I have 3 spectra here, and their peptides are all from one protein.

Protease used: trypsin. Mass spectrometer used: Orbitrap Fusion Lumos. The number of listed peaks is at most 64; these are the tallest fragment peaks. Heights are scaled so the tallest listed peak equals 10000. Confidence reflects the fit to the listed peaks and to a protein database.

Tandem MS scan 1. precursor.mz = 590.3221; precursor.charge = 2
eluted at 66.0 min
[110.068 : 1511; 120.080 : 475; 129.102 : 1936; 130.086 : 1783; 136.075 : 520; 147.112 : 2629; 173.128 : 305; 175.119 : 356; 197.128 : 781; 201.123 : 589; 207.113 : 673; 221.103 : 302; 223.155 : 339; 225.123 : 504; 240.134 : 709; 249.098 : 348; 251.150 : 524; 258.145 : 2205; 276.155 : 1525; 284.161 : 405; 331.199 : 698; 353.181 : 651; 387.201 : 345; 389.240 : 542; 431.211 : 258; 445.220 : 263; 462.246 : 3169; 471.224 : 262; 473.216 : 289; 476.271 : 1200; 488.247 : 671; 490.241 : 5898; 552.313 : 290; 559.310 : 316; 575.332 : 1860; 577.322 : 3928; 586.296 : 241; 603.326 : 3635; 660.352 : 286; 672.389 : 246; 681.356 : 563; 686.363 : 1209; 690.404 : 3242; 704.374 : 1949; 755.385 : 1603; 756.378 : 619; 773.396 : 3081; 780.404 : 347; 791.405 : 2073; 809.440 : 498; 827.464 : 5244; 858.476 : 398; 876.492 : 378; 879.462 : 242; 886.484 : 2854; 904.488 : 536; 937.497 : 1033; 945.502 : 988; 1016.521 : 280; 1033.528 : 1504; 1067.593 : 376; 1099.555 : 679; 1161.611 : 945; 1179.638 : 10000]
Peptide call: [Gln->pyro-Glu]-QLQHITSLEK 0.99
Annotated peaks:
y1-H2O	129.102
y1-NH3	130.086
y1	147.112
int. SL-CO	173.128
a2	197.128
int. SL	201.123
b2-H2O	207.113
int. HI-CO	223.155
b2	225.123
int. HI	251.150
y2-H2O	258.145
y2	276.155
b3	353.181
b7-H2O²⁺	387.201
y3	389.240
int. TSLE	431.211
a4	462.246
b4-NH3	473.216
y4	476.271
b4	490.241
y5-H2O	559.310
a5	575.332
y5	577.322
b5-NH3	586.296
b5	603.326
y6-H2O	672.389
b6-H2O	686.363
y6	690.404
b6	704.374
b7-H2O	773.396
b7	791.405
y7	827.464
a8	876.492
b8-H2O	886.484
b8	904.488
b9	1033.528
parent	1179.638

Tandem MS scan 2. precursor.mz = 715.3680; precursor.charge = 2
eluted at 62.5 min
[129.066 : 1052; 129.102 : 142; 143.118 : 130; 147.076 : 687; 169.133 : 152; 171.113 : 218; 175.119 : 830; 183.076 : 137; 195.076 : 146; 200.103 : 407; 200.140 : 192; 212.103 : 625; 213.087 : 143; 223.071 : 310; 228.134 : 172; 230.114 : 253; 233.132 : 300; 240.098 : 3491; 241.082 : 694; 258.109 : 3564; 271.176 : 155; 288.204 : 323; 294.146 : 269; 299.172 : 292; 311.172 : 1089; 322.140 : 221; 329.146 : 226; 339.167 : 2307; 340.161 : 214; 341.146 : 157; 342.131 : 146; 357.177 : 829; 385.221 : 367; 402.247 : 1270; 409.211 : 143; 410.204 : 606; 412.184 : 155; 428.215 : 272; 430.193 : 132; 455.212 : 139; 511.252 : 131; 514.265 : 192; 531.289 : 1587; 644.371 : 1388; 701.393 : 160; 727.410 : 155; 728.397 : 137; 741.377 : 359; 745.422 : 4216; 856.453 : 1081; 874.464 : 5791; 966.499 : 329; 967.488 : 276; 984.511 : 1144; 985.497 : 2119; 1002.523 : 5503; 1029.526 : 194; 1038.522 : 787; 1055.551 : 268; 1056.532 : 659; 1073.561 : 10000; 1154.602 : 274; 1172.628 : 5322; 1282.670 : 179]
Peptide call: EQVAQETIENLR 0.99
Annotated peaks:
int. VA-CO	143.118
int. VA	171.113
y1	175.119
int. AQ	200.103
int. QV-CO	200.140
int. QV	228.134
a2	230.114
b2-H2O	240.098
b2-NH3	241.082
b2	258.109
y2-NH3	271.176
y2	288.204
int. QVA	299.172
int. AQE	329.146
b3-H2O	339.167
b3	357.177
y3-NH3	385.221
y3	402.247
b4-H2O	410.204
b4	428.215
int. AQET	430.193
y4-NH3	514.265
y4	531.289
y5	644.371
y6-H2O	727.410
y6-NH3	728.397
y6	745.422
y7-H2O	856.453
y7	874.464
y8-H2O	984.511
y8-NH3	985.497
y8	1002.523
y9-H2O	1055.551
y9-NH3	1056.532
y9	1073.561
y10	1172.628
y11-H2O	1282.670

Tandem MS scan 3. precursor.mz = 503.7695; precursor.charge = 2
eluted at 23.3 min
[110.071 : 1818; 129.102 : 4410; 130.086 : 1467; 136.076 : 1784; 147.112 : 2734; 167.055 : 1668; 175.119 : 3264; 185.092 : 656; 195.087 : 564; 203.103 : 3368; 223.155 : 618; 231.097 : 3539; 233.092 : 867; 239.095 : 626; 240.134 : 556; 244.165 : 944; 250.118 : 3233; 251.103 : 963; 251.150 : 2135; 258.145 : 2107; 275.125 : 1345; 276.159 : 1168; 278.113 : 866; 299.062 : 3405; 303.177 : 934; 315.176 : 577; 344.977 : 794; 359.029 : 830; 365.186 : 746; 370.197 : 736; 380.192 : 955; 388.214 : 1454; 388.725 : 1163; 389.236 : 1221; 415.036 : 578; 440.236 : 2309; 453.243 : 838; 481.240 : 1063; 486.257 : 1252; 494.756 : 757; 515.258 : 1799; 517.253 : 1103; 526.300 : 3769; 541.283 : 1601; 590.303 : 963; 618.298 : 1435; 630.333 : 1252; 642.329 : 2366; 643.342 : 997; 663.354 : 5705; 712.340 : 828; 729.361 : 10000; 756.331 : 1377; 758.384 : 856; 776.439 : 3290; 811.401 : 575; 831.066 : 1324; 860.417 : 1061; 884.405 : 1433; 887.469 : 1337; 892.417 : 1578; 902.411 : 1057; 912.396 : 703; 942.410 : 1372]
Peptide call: TEIHHLEK 0.99
Annotated peaks:
H immonium	110.071
y1-H2O	129.102
y1-NH3	130.086
y1	147.112
a2	203.103
b2	231.097
y2-H2O	258.145
y2	276.159
int. EIH	380.192
y6²⁺	388.725
y3	389.236
y7²⁺	453.243
b4	481.240
parent-H2O²⁺	494.756
int. EIHH	517.253
y4	526.300
a5	590.303
b5	618.298
y5	663.354
y6	776.439
b7	860.417
y7-H2O	887.469
Probable second peptide in the scan: NYSTTHGAR [z=2] - y1 175.119, b2 278.113, y3 303.177, y4 440.236, y5 541.283, y6 642.329, y7 729.361

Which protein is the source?
Cilia- and flagella-associated protein 58 central coiled coil domain-containing protein (g.34947, A0A1B6ES40, Cuerna arida).

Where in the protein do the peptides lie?
EQVAQETIENLR (136-147), QLQHITSLEK (453-462), TEIHHLEK (703-710).

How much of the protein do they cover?
4%, that is 30 of 736 residues.